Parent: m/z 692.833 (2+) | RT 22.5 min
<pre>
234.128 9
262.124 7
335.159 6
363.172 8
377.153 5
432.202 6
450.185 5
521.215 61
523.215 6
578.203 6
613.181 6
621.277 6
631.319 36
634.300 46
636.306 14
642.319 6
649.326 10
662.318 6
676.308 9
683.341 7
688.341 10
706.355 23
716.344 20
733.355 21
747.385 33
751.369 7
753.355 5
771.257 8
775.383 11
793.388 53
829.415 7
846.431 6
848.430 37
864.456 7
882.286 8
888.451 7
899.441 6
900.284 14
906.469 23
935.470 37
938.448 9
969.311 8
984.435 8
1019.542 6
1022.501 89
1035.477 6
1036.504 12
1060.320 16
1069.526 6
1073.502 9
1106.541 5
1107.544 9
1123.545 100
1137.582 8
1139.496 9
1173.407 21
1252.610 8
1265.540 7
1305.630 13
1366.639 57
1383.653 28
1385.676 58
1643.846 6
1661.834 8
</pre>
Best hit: NFTSSTLIGEC(+57.02)R
How sure: 0.99
Molecular formula: C57H93N17O21S
Backbone bonds with an ion: 7 of 11
From protein: Extended synaptotagmin-1 (AM587_10014272, W2IRC4)
Location: 75-86
Measured neutral mass: 1383.651 Da
Stretches of unproven order: N1-F2, G9-R12
Interpreted peaks:
1123.545: y10
1022.501: y9
521.215: y4
634.300: y5
848.430: y7
935.470: y8
747.385: y6
733.355: b7-H2O
234.128: a2
1252.610: y11-H2O
363.172: b3
751.369: b7
864.456: b8
262.124: b2
846.431: b8-H2O
1106.541: y10-NH3

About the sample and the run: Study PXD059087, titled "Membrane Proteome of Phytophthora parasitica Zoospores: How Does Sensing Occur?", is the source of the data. The origin of the sample is Phytophthora nicotianae. Experimental condition: material: zoospore flagella membrane fraction; time: zoospore stage; medium: V8 liquid medium, then 2% water agar for 7 days, zoospores released in water; extract: membrane-enriched (Mem-PER), SDS-PAGE gel band in-gel tryptic digest. Proteolysis was carried out with trypsin. Which instrument? timsTOF Pro.